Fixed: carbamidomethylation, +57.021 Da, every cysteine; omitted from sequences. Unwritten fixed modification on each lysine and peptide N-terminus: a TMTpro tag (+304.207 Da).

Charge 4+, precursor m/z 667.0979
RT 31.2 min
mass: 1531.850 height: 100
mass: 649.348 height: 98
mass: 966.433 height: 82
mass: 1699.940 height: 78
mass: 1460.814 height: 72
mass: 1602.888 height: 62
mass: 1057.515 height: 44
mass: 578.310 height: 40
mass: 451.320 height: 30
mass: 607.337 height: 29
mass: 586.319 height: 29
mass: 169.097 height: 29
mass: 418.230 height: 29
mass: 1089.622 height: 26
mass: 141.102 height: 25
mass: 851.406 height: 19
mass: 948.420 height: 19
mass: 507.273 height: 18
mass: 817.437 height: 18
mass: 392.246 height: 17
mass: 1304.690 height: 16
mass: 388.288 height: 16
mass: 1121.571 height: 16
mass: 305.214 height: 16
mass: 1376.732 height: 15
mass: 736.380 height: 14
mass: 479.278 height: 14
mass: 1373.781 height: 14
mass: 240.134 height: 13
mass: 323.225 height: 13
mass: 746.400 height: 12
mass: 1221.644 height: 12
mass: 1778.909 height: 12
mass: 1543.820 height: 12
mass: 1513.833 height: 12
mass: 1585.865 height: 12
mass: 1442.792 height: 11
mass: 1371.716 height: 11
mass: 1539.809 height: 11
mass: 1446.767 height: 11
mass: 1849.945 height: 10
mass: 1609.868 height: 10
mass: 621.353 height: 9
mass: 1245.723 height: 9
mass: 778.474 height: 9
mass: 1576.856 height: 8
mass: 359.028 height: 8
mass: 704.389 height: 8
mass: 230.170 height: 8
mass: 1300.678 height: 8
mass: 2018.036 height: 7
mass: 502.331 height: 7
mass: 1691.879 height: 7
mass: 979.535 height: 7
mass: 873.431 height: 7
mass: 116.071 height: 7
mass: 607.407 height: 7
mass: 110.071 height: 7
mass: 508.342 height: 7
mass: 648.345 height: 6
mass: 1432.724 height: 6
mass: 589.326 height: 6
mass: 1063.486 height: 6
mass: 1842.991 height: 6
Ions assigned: 141.102 [PA-CO internal] | 169.097 [PA internal] | 240.134 [PAA internal] | 305.214 [intact tag] | 392.246 [b1] | 451.320 [y1] | 479.278 [b2] | 589.326 [b3-H2O] | 607.337 [b3] | 607.407 [y3] | 736.380 [b4] | 851.406 [b5] | 948.420 [b6-H2O] | 966.433 [b6] | 1063.486 [b7] | 1089.622 [y8] | 1245.723 [y9] | 1373.781 [y10] | 1442.792 [y11-H2O] | 1460.814 [y11] | 1513.833 [y12-H2O] | 1531.850 [y12] | 1585.865 [y13-NH3] | 1602.888 [y13] | 1699.940 [y14]
Hits: {"SSQEDDPAASQRPPSNSGVK": "99%"}
Mods: only the fixed ones; Chemical formula: C98[13C]14H183N29[15N]4O41; Monoisotopic mass: 2664.3600 Da; Precursor error: +0.9 ppm; Share of listed intensity explained: 55%; Precursor neutral mass: 2664.362 Da

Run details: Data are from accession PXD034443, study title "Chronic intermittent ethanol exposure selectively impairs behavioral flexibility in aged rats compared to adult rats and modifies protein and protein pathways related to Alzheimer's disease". organism=Rattus norvegicus. Hippocampus homogenized in 8 M urea/HEPES by sonication, reduced with TCEP, alkylated with iodoacetamide, trypsin digested; TMTpro labelled, fractionated, phosphopeptides enriched for phospho runs; analysed on Q Exactive HF. Sample details: material: hippocampus; time: young adult (8 weeks old at start); tmt mix: ethanol gavage and water gavage rats; fraction: 16. Digested with trypsin. Note that the instrument was Q Exactive HF.